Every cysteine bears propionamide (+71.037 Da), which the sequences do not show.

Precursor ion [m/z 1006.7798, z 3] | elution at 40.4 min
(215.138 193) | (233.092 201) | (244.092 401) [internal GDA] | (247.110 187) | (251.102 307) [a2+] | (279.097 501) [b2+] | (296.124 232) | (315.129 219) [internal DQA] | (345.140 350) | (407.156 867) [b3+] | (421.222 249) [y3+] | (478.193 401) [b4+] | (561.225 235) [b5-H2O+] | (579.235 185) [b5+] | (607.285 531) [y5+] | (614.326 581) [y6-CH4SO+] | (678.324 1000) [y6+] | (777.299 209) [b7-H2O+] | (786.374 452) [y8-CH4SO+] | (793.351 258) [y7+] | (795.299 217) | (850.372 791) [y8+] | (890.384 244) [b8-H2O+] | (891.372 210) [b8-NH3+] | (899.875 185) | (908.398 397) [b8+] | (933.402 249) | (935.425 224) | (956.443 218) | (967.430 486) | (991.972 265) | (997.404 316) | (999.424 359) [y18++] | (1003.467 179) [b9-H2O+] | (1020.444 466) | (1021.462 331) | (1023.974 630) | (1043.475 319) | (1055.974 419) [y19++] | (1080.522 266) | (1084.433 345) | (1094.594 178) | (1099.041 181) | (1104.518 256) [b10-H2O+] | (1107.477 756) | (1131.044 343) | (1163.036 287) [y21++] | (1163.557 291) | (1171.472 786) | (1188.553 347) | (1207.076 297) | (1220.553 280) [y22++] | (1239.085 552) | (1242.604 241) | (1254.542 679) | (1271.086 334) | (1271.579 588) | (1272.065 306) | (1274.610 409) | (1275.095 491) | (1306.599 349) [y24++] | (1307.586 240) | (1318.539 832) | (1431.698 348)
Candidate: YDQATDTILTVTENIFSSMGDAGEM(ox)VR and a potassium ion in place of a proton (+37.956 Da), position not fixed by the fragments (possible)
Measured neutral mass: 3017.318 Da

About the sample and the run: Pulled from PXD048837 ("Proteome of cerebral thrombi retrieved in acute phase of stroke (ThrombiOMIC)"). The sample is from Homo sapiens. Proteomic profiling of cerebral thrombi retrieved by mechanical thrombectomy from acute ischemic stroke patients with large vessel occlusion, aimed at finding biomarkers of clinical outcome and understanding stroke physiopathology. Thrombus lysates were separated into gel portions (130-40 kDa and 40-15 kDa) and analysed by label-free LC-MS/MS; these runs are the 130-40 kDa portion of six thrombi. Experimental condition: material: cerebral thrombus; clinical group: acute ischemic stroke with large vessel occlusion; treatment: mechanical thrombectomy; extract: gel portion 130-40 kDa, in-gel tryptic digest. Digest: trypsin. Measured on Q Exactive (HCD).